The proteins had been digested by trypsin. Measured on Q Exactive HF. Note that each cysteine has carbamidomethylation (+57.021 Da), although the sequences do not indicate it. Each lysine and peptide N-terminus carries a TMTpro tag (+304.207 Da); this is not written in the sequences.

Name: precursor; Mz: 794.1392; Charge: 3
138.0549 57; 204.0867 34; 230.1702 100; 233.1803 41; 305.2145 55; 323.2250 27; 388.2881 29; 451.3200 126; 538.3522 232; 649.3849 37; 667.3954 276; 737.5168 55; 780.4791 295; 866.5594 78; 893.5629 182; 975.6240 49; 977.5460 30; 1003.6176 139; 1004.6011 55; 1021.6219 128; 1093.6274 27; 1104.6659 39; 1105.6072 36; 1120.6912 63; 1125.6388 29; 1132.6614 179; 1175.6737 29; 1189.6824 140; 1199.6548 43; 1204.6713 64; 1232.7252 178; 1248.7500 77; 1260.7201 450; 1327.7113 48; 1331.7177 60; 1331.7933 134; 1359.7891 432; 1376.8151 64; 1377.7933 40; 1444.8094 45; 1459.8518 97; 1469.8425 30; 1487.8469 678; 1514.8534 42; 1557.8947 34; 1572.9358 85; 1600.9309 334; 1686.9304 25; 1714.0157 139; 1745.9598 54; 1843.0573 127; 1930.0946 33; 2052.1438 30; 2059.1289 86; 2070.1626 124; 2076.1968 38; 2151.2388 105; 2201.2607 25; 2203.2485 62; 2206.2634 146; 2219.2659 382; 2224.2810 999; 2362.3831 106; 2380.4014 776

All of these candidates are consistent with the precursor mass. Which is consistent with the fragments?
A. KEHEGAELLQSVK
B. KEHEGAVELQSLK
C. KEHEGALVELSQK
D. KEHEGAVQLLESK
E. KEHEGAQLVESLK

Answer: D
Matches among the b and y ions: 12 for A, 14 for B, 12 for C, 22 for D and 14 for E.

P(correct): 99%
Peak annotations: whole tag (305.21); y1 (451.32); y2 (538.35); y3-H2O (649.38); y3 (667.40); b1 (737.52); y4 (780.48); b2 (866.56); y5 (893.56); a3 (975.62); b3 (1003.62); y6-NH3 (1004.60); y6 (1021.62); a4 (1104.67); y7 (1120.69); b4 (1132.66); b5 (1189.68); a6 (1232.73); y9 (1248.75); b6 (1260.72); a7 (1331.79); b7 (1359.79); y10 (1377.79); a8 (1459.85); b8-H2O (1469.84); b8 (1487.85); y11 (1514.85); a9 (1572.94); b9 (1600.93); b10 (1714.02); b11 (1843.06); b12 (1930.09); prec (2380.40)